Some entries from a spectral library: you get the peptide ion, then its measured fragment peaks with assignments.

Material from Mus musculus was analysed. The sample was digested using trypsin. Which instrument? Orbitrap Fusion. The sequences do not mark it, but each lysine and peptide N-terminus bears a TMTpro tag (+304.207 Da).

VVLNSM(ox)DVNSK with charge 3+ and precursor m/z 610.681
154.050; 59
159.380; 46
171.077; 45
175.120; 53
177.356; 48
181.545; 102
184.072; 89
187.108; 102
199.073; 44
202.341; 58
217.065; 87 (int. SM(ox)-H2O)
223.166; 44
228.135; 92 (int. LN)
228.930; 51
230.171; 165
235.076; 74 (int. SM(ox))
240.098; 60
259.230; 54
263.071; 104 (int. M(ox)D)
274.374; 53
285.809; 53
286.105; 62
294.671; 44
305.216; 203 (whole tag)
336.882; 55
350.103; 229 (int. SM(ox)D)
365.745; 53
376.289; 202 (a1)
379.742; 48
388.289; 82
400.147; 51
400.255; 103
404.284; 796 (b1)
419.261; 71
421.177; 53
428.268; 63
451.322; 447 (y1)
481.092; 48
503.353; 999 (b2)
507.453; 52
520.339; 58 (y2-H2O)
534.825; 54
537.352; 56
538.354; 496 (y2)
543.830; 84
548.338; 59
578.369; 130
616.438; 648 (b3)
634.386; 78 (y3-H2O)
635.371; 255 (y3-NH3)
652.398; 670 (y3)
702.484; 115 (a4)
730.480; 433 (b4)
735.418; 71
751.462; 58 (y4)
799.503; 103 (b5-H2O)
817.515; 101 (b5)
866.497; 59 (y5)
937.172; 62
1015.578; 147 (b7-CH4SO)
1335.807; 57
1500.851; 58
1515.858; 53
1741.029; 57
Confidence: 99%

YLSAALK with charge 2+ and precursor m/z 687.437
179.510; 77
194.455; 75
230.171; 388
232.178; 139
241.170; 90
305.215; 406 (whole tag)
361.339; 105
388.225; 89
391.133; 96
391.920; 93
440.285; 492 (a1)
451.321; 516 (y1)
451.765; 90
468.279; 999 (b1)
553.369; 113 (a2)
564.407; 358 (y2)
581.364; 452 (b2)
593.805; 112
635.443; 346 (y3)
668.396; 602 (b3)
706.482; 199 (y4)
711.439; 150 (a4)
721.426; 189 (b4-H2O)
739.434; 422 (b4)
760.952; 88
782.477; 135 (a5)
793.513; 321 (y5)
810.470; 698 (b5)
818.082; 90
906.599; 256 (y6)
923.557; 233 (b6)
1212.731; 156
1213.734; 189
1214.730; 213
1216.744; 461
1218.752; 211
1219.752; 264
Confidence: 99%

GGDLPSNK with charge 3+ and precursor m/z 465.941
120.482; 14
124.734; 13
139.086; 12
141.121; 12
142.795; 14
149.436; 13
157.043; 13
157.097; 53 (int. PS-CO)
167.082; 18 (int. PS-H2O)
173.352; 13
181.536; 67
185.092; 58 (int. PS)
188.918; 14
230.170; 95
232.177; 30
233.181; 48
238.914; 17
239.860; 14
248.163; 14
257.777; 16
300.809; 14
305.215; 155 (whole tag)
326.207; 16
346.014; 15
362.237; 24 (b1)
364.980; 18
381.757; 15
387.287; 16
388.289; 119
419.258; 48 (b2)
451.321; 131 (y1)
462.300; 58
498.488; 17
533.284; 48
534.285; 999 (b3)
548.336; 26 (y2-NH3)
565.364; 113 (y2)
585.578; 18
618.366; 20
619.375; 55 (a4)
635.368; 30 (y3-NH3)
647.370; 186 (b4)
651.391; 18
652.396; 188 (y3)
662.380; 50
749.450; 39 (y4)
932.252; 18
1256.717; 17
Confidence: 99%

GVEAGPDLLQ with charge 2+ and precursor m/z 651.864
147.077; 497 (y1)
149.179; 12
149.186; 12
155.082; 45 (int. GP)
167.082; 16
173.093; 11
181.545; 29
185.092; 37 (int. PD-CO)
198.124; 28
199.181; 25
213.088; 472 (int. PD)
230.171; 34
231.098; 12
232.177; 23
243.135; 33 (y2-NH3)
260.161; 164 (y2)
270.109; 351 (int. GPD)
280.166; 32
295.678; 19
298.177; 24
305.215; 33 (whole tag)
308.194; 15
326.172; 76 (int. PDL)
331.196; 56
338.172; 10
341.146; 83 (int. AGPD)
355.198; 24
362.237; 122 (b1)
383.194; 17 (int. GPDL)
433.310; 100 (a2)
454.231; 10
456.742; 27
460.301; 12
461.306; 259 (b2)
562.353; 81 (a3)
589.345; 20
590.348; 638 (b3)
615.380; 36
633.391; 58 (a4)
643.375; 40 (b4-H2O)
660.381; 15
661.385; 525 (b4)
690.413; 14 (a5)
700.396; 106 (b5-H2O)
718.407; 525 (b5)
858.501; 26
912.477; 39 (b7-H2O)
929.483; 19
930.486; 999 (b7)
1015.575; 53 (a8)
1043.571; 105 (b8)
1156.654; 10 (b9)
Confidence: 99%